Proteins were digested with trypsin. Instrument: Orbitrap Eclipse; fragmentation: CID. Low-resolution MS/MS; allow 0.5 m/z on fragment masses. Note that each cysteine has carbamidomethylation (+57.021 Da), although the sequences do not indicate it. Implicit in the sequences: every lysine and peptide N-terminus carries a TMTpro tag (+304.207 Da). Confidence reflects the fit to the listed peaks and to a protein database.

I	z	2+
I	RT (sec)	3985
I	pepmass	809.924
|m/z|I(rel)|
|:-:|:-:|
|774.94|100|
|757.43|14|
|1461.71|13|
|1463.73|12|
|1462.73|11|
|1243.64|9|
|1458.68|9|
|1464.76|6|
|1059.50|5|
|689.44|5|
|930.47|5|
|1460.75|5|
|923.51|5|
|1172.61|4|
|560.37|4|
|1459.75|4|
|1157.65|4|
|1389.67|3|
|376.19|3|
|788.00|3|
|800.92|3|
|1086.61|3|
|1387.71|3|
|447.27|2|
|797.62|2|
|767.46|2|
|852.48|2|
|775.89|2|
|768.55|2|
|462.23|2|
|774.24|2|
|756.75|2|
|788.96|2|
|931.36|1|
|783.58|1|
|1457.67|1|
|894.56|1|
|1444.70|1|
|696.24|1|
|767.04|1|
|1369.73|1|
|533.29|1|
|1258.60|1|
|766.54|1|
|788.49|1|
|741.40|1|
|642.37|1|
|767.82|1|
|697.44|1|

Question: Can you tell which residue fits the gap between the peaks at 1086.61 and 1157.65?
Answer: The residue matching the gap of 71.04 is alanine (A), residue mass 71.04.

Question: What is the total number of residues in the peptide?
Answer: 12 residues in total.

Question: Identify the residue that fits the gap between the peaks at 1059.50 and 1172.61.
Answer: The spacing of 113.11 matches leucine or isoleucine (L/I), whose residue mass is 113.08.

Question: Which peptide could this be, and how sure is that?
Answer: AALEYAYATEGR
Match probability: 99%

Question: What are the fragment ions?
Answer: 462.23 y4, 533.29 y5, 767.46 y7, 930.47 y8, 1059.50 y9, 1172.61 y10, 1243.64 y11, 376.19 b1, 447.27 b2, 560.37 b3, 689.44 b4, 852.48 b5, 923.51 b6, 1086.61 b7, 1157.65 b8, 1387.71 b10, 1444.70 b11, 1369.73 b10-H2O, 800.92 p-H2O²⁺, 931.36 y8 iso1

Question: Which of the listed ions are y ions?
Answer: y4, y5, y7, y8, y9, y10 and y11.

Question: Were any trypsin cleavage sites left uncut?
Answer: Missed cleavages: none.

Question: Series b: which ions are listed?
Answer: b1, b2, b3, b4, b5, b6, b7, b8, b10 and b11.